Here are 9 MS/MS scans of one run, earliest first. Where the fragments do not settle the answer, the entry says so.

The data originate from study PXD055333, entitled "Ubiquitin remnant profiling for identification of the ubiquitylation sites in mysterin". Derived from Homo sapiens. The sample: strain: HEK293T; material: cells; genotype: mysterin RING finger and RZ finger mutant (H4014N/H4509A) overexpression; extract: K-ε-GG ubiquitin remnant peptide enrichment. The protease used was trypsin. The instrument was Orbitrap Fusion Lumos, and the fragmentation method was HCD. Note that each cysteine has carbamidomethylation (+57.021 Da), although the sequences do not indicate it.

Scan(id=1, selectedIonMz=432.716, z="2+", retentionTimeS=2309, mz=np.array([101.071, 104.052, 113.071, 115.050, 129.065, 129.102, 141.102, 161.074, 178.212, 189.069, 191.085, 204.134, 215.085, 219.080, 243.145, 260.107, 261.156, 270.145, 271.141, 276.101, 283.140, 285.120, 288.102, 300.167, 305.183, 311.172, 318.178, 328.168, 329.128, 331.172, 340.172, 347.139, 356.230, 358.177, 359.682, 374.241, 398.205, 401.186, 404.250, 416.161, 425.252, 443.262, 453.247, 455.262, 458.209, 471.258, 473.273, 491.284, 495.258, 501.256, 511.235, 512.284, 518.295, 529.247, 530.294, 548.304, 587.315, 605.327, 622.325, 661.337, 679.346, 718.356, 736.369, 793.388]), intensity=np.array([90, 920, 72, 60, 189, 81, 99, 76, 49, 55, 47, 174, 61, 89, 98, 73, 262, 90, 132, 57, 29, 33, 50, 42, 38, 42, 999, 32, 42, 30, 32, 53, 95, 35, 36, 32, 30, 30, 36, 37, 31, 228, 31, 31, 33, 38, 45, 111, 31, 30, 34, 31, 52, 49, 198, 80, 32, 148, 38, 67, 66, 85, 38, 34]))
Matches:
1. AGMSSLK(gg)G (very high)
PTMs: a diglycine remnant of ubiquitin on K7
Formula: C34H61N11O13S
Calculated monoisotopic mass: 863.4171 Da
Peak assignments: a2 = 101.071 | imm. M = 104.052 | b2 = 129.065 | GM-CO internal = 161.074 | GM internal = 189.069 | MS-CO internal = 191.085 | MS internal = 219.080 | b3 = 260.107 | GMS internal = 276.101 | y2-H2O = 300.167 | y2 = 318.178 | b4-H2O = 329.128 | b4 = 347.139 | LK(gg) internal = 356.230 | y6-H2O^2 = 359.682 | b5-H2O = 416.161 | SLK(gg)-H2O internal = 425.252 | SLK(gg) internal = 443.262 | y4 = 518.295 | b6-H2O = 529.247 | SSLK(gg) internal = 530.294 | y5-H2O = 587.315 | y5 = 605.327 | y6-H2O = 718.356 | y6 = 736.369 | y7 = 793.388

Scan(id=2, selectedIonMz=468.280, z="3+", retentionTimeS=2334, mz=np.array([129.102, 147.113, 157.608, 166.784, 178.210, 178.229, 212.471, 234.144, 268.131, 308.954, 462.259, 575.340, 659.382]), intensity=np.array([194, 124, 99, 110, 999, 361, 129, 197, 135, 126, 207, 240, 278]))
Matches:
1. KKK(gg)ESILDLSK (low)
2. KK(gg)KESILDLSK (very low)
3. K(gg)KKESILDLSK (very low)
Peak assignments under the best match: b2^2 = 129.102 | y1 = 147.113 | y2 = 234.144 | y4 = 462.259 | y5 = 575.340

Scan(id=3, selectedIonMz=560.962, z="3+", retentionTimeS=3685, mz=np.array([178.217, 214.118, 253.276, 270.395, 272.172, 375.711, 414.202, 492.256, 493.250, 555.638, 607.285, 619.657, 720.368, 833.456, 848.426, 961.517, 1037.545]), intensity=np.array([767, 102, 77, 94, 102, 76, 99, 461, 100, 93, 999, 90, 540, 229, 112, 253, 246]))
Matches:
1. VNTSK(gg)GFLIDGYPR (very high)
PTMs: a diglycine remnant of ubiquitin on K5
Formula: C75H117N21O23
Calculated monoisotopic mass: 1679.8631 Da
Peak assignments: b2 = 214.118 | y2 = 272.172 | y4 = 492.256 | y5 = 607.285 | y6 = 720.368 | y7 = 833.456 | b7 = 848.426 | b8 = 961.517 | y9 = 1037.545

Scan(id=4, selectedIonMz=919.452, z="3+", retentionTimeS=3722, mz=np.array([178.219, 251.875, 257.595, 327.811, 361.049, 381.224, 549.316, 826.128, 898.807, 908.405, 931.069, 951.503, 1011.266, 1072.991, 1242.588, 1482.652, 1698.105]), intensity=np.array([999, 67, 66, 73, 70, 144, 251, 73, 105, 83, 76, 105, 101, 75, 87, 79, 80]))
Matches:
1. M(ox)PLK(gg)TLHPLLEDGCIEDDPAPHK (low)
Peak assignments: y3 = 381.224 | y5 = 549.316 | y8 = 908.405 | b7 = 951.503

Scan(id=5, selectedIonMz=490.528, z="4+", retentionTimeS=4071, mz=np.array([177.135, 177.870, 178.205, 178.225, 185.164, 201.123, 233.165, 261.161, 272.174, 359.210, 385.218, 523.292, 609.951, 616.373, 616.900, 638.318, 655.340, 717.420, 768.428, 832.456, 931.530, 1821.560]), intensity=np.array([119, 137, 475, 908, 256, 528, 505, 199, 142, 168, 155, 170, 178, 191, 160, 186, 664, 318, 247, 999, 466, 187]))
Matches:
1. DLKPSNIFLVDTK(gg)QVK (high)
PTMs: a diglycine remnant of ubiquitin on K13
Formula: C88H147N23O27
Calculated monoisotopic mass: 1958.0837 Da
Peak assignments: a2 = 201.123 | IF-CO internal = 233.165 | IF internal = 261.161 | y5^2 = 359.210 | b5-H2O = 523.292 | y4 = 616.373 | b6-NH3 = 638.318 | b6 = 655.340 | y5 = 717.420 | b7 = 768.428 | y6 = 832.456 | y7 = 931.530

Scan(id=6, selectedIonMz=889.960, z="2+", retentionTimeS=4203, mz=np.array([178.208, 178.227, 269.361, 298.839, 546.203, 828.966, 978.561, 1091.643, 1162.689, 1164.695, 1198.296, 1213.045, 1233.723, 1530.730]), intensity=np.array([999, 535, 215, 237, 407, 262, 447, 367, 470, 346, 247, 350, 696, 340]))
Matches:
1. MDNNAAAIK(gg)ALELYK (high)
PTMs: a diglycine remnant of ubiquitin on K9
Formula: C77H127N21O25S
Calculated monoisotopic mass: 1777.9033 Da
Peak assignments: b5 = 546.203 | y7 = 978.561 | y8 = 1091.643 | y9 = 1162.689 | y10 = 1233.723

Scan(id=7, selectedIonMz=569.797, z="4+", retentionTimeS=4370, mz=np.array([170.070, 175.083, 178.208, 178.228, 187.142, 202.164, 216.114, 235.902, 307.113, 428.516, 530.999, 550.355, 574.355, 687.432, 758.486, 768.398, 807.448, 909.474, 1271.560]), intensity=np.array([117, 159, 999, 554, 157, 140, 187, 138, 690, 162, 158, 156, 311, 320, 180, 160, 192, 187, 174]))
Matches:
1. AQGWQGLK(gg)EYDQALADLKK (low)
Peak assignments: y5 = 574.355 | y6 = 687.432 | y7 = 758.486 | y12^2 = 768.398

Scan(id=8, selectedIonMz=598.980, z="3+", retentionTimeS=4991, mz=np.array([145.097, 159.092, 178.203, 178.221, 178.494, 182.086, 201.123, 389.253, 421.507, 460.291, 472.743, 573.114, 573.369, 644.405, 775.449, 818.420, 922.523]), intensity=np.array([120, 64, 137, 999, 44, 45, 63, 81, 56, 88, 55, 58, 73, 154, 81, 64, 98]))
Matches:
1. TAMNVNEIFMAIAK(gg)K (high)
PTMs: a diglycine remnant of ubiquitin on K14
Formula: C78H131N21O23S2
Calculated monoisotopic mass: 1793.9168 Da
Peak assignments: a2 = 145.097 | y2 = 389.253 | y3 = 460.291 | y4 = 573.369 | y5 = 644.405 | y6 = 775.449 | y7 = 922.523

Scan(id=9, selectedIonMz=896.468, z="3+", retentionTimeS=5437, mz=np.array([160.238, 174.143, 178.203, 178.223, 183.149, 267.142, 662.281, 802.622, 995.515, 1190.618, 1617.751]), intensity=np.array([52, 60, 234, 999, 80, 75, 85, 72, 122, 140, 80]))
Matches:
1. LPPYDIPGMVSVVELK(gg)QSSVMQR (low)
Peak assignments: a2 = 183.149 | y4^2 = 267.142 | y9 = 1190.618